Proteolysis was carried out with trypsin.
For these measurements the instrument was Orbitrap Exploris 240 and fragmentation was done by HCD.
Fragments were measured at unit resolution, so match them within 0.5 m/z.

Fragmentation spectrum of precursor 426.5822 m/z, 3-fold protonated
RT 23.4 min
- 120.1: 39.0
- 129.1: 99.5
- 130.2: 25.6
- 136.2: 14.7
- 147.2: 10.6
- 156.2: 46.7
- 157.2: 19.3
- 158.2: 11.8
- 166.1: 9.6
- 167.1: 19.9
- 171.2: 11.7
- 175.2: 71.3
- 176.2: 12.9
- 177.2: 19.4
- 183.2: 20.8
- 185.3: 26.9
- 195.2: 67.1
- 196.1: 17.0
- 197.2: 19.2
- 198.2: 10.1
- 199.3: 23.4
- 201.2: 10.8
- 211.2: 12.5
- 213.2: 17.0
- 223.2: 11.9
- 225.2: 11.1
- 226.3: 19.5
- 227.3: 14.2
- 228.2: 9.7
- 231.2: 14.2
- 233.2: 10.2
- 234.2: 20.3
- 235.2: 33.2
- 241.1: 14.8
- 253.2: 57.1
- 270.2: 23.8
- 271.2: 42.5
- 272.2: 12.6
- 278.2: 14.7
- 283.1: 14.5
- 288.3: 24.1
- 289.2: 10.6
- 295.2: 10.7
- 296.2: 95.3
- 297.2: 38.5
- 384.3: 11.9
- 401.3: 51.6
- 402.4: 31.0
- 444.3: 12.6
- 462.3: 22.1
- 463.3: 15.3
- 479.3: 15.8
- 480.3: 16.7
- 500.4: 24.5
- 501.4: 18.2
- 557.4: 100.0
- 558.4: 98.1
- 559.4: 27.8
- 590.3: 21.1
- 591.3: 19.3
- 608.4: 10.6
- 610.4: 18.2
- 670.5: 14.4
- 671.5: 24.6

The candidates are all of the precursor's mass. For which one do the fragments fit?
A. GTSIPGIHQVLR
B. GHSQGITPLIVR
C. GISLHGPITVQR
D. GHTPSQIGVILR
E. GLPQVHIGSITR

Pick D, GHTPSQIGVILR. The matched b and y ions number 3 for A, 5 for B, 6 for C, 14 for D and 6 for E.

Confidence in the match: 99%
Annotated peaks: 175.2 = y1, 195.2 = b2, 197.2 = b4++, 270.2 = y2-H2O, 278.2 = b3-H2O, 288.3 = y2, 296.2 = b3, 384.3 = y3-NH3, 401.3 = y3, 462.3 = b5-H2O, 480.3 = b5, 500.4 = y4, 557.4 = y5, 590.3 = b6-H2O, 608.4 = b6, 670.5 = y6